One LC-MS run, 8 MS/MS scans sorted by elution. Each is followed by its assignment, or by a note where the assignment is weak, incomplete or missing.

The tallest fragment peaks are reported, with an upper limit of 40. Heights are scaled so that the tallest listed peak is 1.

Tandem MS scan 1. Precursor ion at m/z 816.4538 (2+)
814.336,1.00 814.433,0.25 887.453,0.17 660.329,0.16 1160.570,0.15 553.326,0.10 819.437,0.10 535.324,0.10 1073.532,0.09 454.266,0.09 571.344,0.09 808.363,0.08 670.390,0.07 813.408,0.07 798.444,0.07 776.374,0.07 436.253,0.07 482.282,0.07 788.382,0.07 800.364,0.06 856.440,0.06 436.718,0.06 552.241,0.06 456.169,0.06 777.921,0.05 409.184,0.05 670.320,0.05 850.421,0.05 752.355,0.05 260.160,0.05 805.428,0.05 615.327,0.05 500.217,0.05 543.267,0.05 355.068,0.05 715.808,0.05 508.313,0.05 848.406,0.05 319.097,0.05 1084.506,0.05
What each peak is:
482.28 y4
615.33 b6
788.38 y6-17
805.43 y6
Match: LTTEGLVIHWHGIR
Conf.: 60%
Other candidates: none of these, 40%

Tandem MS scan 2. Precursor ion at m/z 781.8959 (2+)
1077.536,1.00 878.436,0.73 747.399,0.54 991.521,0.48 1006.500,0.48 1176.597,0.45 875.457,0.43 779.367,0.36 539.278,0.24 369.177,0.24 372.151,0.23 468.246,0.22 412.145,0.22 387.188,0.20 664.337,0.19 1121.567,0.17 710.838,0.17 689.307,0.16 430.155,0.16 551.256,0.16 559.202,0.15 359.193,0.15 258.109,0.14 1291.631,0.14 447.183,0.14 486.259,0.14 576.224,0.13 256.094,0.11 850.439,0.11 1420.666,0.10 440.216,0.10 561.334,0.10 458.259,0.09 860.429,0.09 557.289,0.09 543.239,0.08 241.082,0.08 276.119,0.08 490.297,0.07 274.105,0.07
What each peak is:
256.09 b3-18
258.11 internal GEA
274.11 b3
359.19 a4
369.18 b4-18
387.19 b4
458.26 a5
468.25 b5-18
486.26 b5
490.30 y4
539.28 y10(2+)
557.29 b6
561.33 y5
747.40 y7
875.46 y8
1006.50 y9
1077.54 y10
1176.60 y11
Match: EGSIVAMQGEALTTR
Conf.: 99%

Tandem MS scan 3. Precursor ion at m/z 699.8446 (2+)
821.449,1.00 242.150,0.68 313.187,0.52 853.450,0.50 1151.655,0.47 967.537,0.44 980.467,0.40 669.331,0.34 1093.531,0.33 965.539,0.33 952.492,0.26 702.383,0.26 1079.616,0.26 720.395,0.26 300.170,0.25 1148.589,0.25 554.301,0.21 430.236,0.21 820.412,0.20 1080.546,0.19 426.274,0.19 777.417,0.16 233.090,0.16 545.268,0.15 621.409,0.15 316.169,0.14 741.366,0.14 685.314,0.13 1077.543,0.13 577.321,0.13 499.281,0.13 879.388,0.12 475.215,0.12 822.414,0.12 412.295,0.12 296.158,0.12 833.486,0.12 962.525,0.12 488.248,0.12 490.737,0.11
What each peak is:
233.09 b2-18
702.38 y6-18
720.40 y6
833.49 y7
962.53 y8
1077.54 y9
1148.59 y10
Match: YSADEIM[Oxidation]ALLEK
Conf.: 90%

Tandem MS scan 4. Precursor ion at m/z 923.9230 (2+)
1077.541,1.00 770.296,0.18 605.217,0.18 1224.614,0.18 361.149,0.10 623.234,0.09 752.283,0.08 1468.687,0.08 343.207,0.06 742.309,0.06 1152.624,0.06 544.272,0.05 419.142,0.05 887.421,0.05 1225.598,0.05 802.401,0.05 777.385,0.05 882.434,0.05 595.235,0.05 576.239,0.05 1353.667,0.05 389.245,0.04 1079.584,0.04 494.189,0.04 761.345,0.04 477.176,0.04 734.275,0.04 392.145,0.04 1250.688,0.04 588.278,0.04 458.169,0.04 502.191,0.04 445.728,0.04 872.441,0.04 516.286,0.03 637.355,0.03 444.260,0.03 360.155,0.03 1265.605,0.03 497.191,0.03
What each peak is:
361.15 b4-18
389.25 y3
392.15 internal DEF
419.14 internal SSDE
494.19 b5
595.24 a6
605.22 b6-18
623.23 b6
637.36 y5
742.31 a7
752.28 b7-18
770.30 b7
1077.54 y9
1224.61 y10
1353.67 y11
1468.69 y12
Match: GFSSDEFPVDETFLEK
Conf.: 90%

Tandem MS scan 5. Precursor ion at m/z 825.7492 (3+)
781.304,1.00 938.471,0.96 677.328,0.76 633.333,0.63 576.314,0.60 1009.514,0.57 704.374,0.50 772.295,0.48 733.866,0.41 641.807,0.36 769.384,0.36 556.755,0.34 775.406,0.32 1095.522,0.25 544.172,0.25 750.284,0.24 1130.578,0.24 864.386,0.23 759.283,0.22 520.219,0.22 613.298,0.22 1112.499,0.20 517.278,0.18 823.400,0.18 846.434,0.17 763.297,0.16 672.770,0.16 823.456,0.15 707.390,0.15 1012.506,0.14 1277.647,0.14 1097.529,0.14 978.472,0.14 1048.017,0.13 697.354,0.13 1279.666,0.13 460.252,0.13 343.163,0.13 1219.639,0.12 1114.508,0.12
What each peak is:
556.76 b11(2+)
576.31 y5
613.30 b12(2+)
633.33 y6
641.81 b13(2+)
677.33 b14(2+)
704.37 y7
733.87 b15(2+)
769.38 b16(2+)
775.41 y8
938.47 y9
1009.51 y10
1112.50 b11
Match: SATAHEEAMLAIGALAYAAGPNFAK
Conf.: 90%

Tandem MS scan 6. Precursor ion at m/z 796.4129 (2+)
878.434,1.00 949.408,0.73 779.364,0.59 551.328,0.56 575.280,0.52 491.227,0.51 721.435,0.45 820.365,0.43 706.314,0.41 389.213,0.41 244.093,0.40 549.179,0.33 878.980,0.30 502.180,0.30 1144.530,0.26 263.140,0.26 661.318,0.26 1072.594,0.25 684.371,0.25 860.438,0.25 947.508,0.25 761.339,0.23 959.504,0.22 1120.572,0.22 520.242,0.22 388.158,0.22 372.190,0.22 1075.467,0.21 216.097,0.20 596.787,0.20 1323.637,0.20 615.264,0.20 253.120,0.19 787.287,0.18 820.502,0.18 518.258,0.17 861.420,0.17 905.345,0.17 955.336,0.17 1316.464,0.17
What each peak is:
520.24 b4
860.44 y8
959.50 y9
1072.59 y10
Match: [Acetyl]-ADKYIVEEAEALAK
Conf.: 50%
Other candidates: ADK[Acetyl]YIVEEAEALAK, 40%

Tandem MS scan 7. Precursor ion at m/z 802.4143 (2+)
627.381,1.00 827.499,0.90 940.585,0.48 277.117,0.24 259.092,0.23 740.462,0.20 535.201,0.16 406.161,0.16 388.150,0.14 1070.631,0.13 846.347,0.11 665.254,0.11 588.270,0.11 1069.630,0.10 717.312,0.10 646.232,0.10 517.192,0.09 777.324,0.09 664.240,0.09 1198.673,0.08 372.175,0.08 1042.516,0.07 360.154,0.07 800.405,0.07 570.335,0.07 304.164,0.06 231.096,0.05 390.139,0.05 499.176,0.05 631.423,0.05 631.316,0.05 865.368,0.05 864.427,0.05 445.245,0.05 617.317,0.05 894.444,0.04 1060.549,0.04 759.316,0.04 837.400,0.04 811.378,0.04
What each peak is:
231.10 a2
259.09 b2
277.12 internal EF
304.16 y2
372.18 internal EEI
388.15 b3-18
406.16 b3
517.19 b4-18
535.20 b4
627.38 y5
646.23 b5-18
664.24 b5
740.46 y6
759.32 b6-18
777.32 b6
827.50 y7
846.35 b7-18
940.59 y8
1069.63 y9
1070.63 y9+i
1198.67 y10
Match: EEFEEISIPILER
Conf.: 99%

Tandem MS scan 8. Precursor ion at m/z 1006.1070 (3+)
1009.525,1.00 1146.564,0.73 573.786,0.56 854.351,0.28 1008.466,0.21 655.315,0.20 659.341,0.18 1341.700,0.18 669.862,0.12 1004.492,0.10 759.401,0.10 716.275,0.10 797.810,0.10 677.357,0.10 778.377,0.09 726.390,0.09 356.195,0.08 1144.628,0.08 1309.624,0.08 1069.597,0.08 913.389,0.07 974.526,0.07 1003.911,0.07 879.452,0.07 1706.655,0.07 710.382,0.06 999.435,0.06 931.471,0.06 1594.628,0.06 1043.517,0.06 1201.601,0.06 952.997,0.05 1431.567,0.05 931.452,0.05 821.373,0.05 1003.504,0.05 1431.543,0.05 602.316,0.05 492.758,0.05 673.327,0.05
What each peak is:
573.79 y10(2+)
655.32 y11(2+)
1146.56 y10
1309.62 y11
1431.54 b12
Match: EDGSTEYEEYIDYLYPEESQTTNLK
Conf.: 60%
Other candidates: none of these, 40%

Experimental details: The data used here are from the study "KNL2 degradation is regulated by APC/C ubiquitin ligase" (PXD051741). The sample comes from Arabidopsis thaliana. The sample: extract: IgG bead affinity purification, in-gel tryptic digest. The peptides result from digestion with trypsin. The mass spectrometer used for acquisition was maXis.